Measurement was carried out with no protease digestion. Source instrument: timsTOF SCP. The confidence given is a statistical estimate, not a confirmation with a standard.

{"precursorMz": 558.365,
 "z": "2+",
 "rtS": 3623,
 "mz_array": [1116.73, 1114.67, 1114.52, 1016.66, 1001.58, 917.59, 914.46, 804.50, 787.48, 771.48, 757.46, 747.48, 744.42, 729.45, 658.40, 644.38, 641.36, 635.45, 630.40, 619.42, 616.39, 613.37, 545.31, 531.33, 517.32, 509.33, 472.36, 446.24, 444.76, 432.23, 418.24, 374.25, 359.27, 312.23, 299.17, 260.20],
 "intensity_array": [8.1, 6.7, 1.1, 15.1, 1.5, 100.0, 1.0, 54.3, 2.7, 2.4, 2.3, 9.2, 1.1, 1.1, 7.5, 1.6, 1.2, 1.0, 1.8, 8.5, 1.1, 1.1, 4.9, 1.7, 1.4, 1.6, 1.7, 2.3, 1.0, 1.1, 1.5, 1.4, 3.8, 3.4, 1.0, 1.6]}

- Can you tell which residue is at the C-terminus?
  Residue: lysine (K).

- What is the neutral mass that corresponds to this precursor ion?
  1114.715 Da, which is the difference m/z − 1.00728 multiplied by 2.

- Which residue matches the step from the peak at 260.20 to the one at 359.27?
  Measured gap 99.07 versus residue mass 99.07: a match to valine (V).

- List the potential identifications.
  VVLGQFLVLK
Conf.: almost certain

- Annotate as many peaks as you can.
  917.59: y8
804.50: y7
1016.66: y9
747.48: y6
619.42: y5
359.27: y3
312.23: b3
787.48: y7-NH3
757.46: b7
446.24: int. LGQF
472.36: y4
644.38: b6
260.20: y2
374.25: y6++
616.39: a6
299.17: int. LGQ

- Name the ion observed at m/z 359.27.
  m/z 359.27 corresponds to y3, i.e. the last 3 residues (VLK), charge 1+.

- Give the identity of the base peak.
  m/z 917.59 is y8: the last 8 residues (LGQFLVLK), charge 1+.

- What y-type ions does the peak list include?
  y2, y3, y4, y5, y6, y7, y8 and y9.